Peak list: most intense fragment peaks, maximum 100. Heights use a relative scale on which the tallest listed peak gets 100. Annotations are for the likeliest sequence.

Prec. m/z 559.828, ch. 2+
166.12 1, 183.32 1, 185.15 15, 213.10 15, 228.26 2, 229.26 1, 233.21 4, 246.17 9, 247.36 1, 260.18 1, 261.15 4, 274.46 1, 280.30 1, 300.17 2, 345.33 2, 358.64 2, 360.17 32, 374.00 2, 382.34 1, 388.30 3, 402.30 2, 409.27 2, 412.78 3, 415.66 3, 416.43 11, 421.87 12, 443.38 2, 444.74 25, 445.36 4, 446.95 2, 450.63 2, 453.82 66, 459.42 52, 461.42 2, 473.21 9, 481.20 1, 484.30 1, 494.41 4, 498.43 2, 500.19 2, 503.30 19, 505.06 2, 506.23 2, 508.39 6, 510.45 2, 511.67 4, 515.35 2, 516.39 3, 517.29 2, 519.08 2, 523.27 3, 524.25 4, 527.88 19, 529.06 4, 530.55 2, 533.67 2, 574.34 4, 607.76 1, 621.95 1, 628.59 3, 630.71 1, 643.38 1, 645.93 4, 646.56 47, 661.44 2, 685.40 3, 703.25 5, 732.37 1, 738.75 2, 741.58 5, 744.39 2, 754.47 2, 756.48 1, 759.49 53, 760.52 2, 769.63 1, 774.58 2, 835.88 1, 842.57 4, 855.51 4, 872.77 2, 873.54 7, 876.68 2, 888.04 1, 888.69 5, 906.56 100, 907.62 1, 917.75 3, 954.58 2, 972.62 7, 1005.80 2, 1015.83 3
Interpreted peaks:
246.17: y2 +VK
416.43: y4 +AV
646.56: y6 +TE
759.49: y7 +L
906.56: y8 +M[Oxidation]
453.82: y8^2
503.30: y9^2 +V
213.10: b2 +LV
360.17: b3 +M[Oxidation]
473.21: b4 +L
574.34: b5 +T
703.25: b6 +E
873.54: b8 +AV
972.62: b9 +V
741.58: y7-H2O
444.74: y8-H2O^2
685.40: b6-H2O
855.51: b8-H2O
954.58: b9-H2O
185.15: a2
445.36: a4
760.52: y7+i
907.62: y8+i
Leading candidate: LVM[Oxidation]LTEAVVK
Estimated probability: 99%
Alternatives: none close
Chemical formula: C50H91N11O15S
Theoretical neutral mass: 1117.6417 Da
Protein: Lipoprotein (MXAN_4984, Q1D2I3)
Measured neutral mass: 1117.641 Da
Residues whose order the peaks leave open: A7-V8

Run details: The study identifies the proteins forming slime-secreting nozzle structures in gliding myxobacteria and cyanobacteria. Nozzle-enriched fractions from cell envelopes of Myxococcus xanthus and several filamentous cyanobacteria were purified by density gradients and analysed by mass spectrometry to identify PilQ/GspD family secretins. Conditions of this sample: organism: Microcoleus autumnalis (Phormidium autumnale); material: cell envelope. Proteins were proteolysed with trypsin. Mass spectrometer LTQ Orbitrap Elite, fragmentation CID. Expect fragment mass errors of up to 0.5 m/z.